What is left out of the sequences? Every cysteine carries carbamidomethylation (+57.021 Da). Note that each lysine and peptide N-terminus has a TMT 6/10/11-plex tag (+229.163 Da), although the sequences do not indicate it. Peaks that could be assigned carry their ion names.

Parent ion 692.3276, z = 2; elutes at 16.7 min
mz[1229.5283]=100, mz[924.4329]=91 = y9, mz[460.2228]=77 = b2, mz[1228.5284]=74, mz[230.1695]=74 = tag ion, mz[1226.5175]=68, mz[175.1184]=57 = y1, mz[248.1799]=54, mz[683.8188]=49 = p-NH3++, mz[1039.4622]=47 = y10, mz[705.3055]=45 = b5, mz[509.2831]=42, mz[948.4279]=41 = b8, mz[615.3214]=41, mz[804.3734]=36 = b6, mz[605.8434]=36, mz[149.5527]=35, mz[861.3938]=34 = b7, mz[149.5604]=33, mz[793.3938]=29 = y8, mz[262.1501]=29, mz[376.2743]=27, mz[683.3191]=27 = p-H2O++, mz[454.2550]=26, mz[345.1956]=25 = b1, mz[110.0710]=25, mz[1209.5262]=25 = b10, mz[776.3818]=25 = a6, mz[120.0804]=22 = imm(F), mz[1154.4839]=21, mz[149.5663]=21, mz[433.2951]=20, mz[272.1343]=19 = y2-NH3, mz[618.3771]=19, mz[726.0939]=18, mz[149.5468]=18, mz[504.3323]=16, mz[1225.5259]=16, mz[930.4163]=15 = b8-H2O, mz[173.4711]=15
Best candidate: DDMGGVGSFNR 99%
PTMs: only the fixed ones
Formula: C54[13C]4H91N16[15N]O20S
Matched intensity: 50%
Cleavages seen: 8 of 10
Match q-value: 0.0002
Protein's organism: Chaetomium thermophilum
Order taken from the database: F9-N10

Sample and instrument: Sample organism: Thermochaetoides thermophila. Sample conditions: strain: CGMCC 3.17990; material: mycelium; medium: CCM medium; time: 3 days growth; temperature: 30, 50 and 55 °C mixed in one TMT set; fraction: 9. The proteins underwent trypsin digestion. Measured on Q Exactive Plus (HCD).